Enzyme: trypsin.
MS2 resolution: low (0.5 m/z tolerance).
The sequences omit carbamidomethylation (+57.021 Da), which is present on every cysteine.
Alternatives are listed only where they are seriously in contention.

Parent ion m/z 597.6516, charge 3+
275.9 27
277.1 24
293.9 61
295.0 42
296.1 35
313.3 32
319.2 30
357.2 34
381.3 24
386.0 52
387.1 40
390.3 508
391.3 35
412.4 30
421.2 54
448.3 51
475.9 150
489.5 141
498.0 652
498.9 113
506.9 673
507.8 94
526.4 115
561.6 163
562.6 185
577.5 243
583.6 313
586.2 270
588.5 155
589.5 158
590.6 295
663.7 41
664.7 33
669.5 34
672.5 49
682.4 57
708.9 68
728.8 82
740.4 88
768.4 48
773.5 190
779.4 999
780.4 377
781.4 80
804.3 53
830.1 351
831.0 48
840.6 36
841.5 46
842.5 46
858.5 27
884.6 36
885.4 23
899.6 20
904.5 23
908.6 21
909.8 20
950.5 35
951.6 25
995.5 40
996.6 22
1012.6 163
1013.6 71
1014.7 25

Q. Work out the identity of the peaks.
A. {"y3 +SGR": 319.2, "y4 +E": 448.3, "y6 +SF": 682.4, "y7 +P": 779.4, "y7^2+": 390.3, "y8 +K[+43.0058]": 950.5, "y8^2+": 475.9, "y9^2+ +T": 526.4, "y10^2+ +A": 561.6, "b3 +AIK": 313.3, "b6 +VEQ": 669.5, "b7 +A": 740.4, "b8 +T": 841.5, "b8^2+": 421.2, "b9 +K[+43.0058]": 1012.6, "b9^2+": 506.9, "b12^2+ +PSF": 672.5, "b9-H2O^2+": 498.0, "y8 M+1": 951.6, "b9 M+1": 1013.6}

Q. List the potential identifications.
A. AIKVEQATK[+43.0058]PSFESGR [90%]

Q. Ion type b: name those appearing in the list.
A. b3, b6, b7, b8, b9 and b12.